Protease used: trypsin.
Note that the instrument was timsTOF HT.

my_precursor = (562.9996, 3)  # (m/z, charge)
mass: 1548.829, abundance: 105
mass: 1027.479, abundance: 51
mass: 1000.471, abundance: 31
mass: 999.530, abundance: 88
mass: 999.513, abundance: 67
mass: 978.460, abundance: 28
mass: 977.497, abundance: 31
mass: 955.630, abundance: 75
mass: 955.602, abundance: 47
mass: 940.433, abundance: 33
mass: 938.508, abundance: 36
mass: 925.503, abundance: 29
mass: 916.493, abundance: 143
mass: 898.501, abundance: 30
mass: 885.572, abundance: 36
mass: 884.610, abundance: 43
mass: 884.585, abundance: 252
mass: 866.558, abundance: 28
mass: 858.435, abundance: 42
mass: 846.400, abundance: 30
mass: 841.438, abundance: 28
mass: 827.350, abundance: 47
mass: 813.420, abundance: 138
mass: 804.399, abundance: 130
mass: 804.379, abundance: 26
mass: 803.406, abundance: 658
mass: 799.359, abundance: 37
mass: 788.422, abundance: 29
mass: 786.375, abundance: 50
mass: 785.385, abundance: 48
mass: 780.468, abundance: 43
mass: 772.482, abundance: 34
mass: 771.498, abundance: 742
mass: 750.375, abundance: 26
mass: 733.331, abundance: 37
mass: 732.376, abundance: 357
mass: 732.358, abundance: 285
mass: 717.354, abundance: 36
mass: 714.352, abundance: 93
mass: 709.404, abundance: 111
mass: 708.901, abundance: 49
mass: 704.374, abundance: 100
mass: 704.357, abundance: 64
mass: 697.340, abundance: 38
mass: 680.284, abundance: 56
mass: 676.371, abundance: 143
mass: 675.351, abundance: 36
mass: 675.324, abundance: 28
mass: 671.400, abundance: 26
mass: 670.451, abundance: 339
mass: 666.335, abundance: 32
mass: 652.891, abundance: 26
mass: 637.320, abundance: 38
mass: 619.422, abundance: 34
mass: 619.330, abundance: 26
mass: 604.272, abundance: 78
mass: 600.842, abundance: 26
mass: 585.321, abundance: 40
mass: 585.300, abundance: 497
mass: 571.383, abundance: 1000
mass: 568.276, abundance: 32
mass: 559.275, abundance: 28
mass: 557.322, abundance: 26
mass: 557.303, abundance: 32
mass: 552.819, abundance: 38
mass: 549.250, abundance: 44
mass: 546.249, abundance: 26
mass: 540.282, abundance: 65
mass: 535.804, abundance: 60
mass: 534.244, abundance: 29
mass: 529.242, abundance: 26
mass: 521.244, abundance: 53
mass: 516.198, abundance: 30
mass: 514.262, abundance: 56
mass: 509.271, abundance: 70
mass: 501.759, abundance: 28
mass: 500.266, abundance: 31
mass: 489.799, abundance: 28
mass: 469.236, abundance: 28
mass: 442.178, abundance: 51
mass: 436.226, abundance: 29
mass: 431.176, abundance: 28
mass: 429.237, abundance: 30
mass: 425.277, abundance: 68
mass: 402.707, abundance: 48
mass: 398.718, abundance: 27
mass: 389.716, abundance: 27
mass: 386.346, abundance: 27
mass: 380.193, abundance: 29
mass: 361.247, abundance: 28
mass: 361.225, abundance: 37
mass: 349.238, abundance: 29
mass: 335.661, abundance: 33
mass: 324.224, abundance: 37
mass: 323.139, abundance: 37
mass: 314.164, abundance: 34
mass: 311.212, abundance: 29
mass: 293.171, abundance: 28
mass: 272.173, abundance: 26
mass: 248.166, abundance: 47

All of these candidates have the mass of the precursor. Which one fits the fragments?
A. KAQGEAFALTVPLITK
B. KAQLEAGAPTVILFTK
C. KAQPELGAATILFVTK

The answer is KAQGEAFALTVPLITK, option A.

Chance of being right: 99%
Peak identities:
571.383	y5+
771.498	y7+
803.406	b8+
585.300	b6+
732.376	b7+
670.451	y6+
884.585	y8+
916.493	b9+
704.374	a7+
714.352	b7-H2O+
999.530	b10-H2O+
955.630	y9+
509.271	b10++
425.277	internal-PLIT
514.262	b5+
786.375	b8-NH3+
785.385	b8-H2O+
568.276	b6-NH3+
557.303	a6+
500.266	b10-H2O++
361.247	y3+
557.322	parent-NH3+++
671.400	y13-H2O++